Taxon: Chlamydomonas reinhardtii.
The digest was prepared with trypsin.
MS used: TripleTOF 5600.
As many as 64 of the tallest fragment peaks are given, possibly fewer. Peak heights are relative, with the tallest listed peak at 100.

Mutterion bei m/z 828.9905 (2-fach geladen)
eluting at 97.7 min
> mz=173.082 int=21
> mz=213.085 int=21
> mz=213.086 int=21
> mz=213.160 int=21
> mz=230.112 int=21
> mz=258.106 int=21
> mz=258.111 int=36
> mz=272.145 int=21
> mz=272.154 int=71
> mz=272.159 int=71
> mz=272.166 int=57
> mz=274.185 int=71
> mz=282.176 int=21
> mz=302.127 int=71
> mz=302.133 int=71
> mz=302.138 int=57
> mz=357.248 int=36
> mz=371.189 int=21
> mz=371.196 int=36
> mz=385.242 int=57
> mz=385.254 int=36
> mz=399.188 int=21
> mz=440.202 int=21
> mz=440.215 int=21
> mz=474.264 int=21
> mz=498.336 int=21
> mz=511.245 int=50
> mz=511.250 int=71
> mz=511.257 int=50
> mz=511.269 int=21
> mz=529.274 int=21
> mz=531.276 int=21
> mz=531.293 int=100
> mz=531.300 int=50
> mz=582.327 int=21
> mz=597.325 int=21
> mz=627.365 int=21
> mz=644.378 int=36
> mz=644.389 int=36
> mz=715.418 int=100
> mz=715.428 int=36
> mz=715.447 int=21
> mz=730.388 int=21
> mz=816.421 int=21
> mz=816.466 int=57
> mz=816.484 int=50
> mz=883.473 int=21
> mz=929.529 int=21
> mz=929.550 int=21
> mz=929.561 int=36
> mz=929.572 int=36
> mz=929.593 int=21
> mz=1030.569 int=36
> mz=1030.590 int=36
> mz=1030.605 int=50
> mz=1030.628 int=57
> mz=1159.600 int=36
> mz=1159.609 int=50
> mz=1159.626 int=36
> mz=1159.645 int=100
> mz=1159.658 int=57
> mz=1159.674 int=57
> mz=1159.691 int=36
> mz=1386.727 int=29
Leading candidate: TAVLIETLTALGAEVR
Confidence in the match: near certain, 99%
PTMs: none; Formula: C73H129N19O24; Error: +12.5 ppm; Share of listed intensity explained: 30%; Bond coverage: 11 of 15; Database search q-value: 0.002; Protein's organism: Chlamydomonas reinhardtii; Termini: one end was not made by the enzyme
Assigned peaks: 258.111: GAE internal; 272.159: b3; 274.185: y2; 357.248: a4; 371.196: LGAE internal; 385.242: b4; 474.264: y4; 498.336: b5; 531.293: y5; 627.365: b6; 644.378: y6; 715.418: y7; 816.466: y8; 929.550: y9; 1030.590: y10; 1159.626: y11